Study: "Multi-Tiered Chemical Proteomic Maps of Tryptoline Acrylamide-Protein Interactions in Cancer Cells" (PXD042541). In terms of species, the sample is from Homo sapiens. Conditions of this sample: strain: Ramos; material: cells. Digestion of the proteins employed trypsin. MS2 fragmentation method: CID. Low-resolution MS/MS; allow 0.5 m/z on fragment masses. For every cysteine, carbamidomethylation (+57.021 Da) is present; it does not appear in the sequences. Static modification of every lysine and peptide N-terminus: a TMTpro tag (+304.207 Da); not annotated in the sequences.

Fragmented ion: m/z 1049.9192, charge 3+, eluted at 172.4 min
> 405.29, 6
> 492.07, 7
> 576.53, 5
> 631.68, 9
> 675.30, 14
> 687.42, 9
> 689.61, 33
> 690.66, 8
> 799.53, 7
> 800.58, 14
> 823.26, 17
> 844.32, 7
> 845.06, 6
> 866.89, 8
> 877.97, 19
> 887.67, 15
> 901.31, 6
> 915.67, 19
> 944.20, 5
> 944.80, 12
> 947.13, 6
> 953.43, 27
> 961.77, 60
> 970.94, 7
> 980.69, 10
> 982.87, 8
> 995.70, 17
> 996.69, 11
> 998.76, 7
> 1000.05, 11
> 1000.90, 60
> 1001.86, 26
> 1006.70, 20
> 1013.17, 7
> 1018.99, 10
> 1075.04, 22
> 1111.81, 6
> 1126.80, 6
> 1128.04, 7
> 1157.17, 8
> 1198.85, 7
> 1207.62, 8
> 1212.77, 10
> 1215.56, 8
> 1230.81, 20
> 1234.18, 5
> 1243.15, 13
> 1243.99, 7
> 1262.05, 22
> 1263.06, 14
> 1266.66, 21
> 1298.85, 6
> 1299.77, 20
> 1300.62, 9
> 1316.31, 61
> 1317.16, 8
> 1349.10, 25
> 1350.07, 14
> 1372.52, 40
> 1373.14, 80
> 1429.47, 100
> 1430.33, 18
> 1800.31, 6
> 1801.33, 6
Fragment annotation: 405.29 is y3, 576.53 is b3, 631.68 is y8^2+, 675.30 is y9^2+, 689.61 is b4, 690.66 is b4 isotope, 844.32 is b13^2+, 887.67 is b6, 944.20 is b15^2+, 982.87 is b7-18, 1000.90 is b7, 1001.86 is b7 isotope, 1075.04 is y16^2+, 1212.77 is b9, 1262.05 is y8, 1263.06 is y8 isotope, 1266.66 is b18^2+, 1349.10 is y9, 1350.07 is y9 isotope, 1372.52 is b20^2+, 1800.31 is b14, 1801.33 is b14 isotope
Best candidate: SALLPTIPDTEDEISPDKVILCL - good
Chemical formula: C128[13C]14H237N27[15N]4O45S | Theoretical neutral mass: 3146.7282 Da | Mass error: +2.4 ppm | Cleavages seen: 10 of 22 | Protein match: Protein cereblon (CRBN, Q96SW2) | Location: 420-442 | Organism: Homo sapiens | Observed mass: 3146.736 Da | Stretches of unproven order: S1-L3, P5-T6, P8-D9, T10-E13, P16-K18, V19-I20, L21-L23